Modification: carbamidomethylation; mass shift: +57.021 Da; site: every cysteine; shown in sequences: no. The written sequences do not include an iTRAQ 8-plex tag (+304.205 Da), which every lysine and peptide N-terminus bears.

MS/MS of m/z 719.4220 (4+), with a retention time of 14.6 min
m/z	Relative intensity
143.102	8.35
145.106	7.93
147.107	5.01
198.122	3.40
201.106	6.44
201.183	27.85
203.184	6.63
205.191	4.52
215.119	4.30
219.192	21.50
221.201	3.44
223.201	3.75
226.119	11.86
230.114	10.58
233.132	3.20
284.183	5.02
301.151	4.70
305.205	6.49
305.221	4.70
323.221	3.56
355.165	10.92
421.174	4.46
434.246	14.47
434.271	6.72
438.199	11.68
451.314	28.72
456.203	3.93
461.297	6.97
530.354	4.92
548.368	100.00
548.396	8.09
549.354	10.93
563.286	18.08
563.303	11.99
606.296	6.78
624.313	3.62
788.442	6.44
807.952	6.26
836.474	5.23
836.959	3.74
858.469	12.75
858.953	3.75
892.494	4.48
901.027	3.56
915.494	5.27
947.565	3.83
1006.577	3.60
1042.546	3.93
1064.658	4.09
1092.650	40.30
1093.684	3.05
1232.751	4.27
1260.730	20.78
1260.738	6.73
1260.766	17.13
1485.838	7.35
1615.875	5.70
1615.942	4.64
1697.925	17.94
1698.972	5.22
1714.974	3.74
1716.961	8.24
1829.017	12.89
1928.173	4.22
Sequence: EEPKPAPQETLVTQAVPK, high, 99%
Calculated monoisotopic mass: 2873.6630 Da
Matched intensity: 51%
Backbone bonds with an ion: 11 of 17
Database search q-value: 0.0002
Assignments:
451.314 → y1
548.368 → y2
947.565 → y6
1260.766 → y9
434.246 → b1
563.303 → b2
1092.650 → b4
1260.738 → b6
1485.838 → b8
807.952 → b9^2+
858.469 → b10^2+
1829.017 → b11
530.354 → y2-H2O
1697.925 → b10-H2O
1006.577 → b13-NH3^2+
198.122 → int. PQ-CO
226.119 → int. PQ
230.114 → int. TQ
301.151 → int. TQA
456.203 → int. PQET

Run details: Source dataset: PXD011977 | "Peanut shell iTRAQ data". This one is from Arachis hypogaea. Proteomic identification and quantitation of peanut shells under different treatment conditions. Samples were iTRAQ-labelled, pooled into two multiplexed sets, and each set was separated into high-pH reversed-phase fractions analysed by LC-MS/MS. Recorded for this sample: run type: fraction series; material: shell; extract: high-pH reversed-phase peptide fraction; itraq channels: mixed treatment conditions. Enzyme: trypsin. Analysis was carried out on TripleTOF 5600.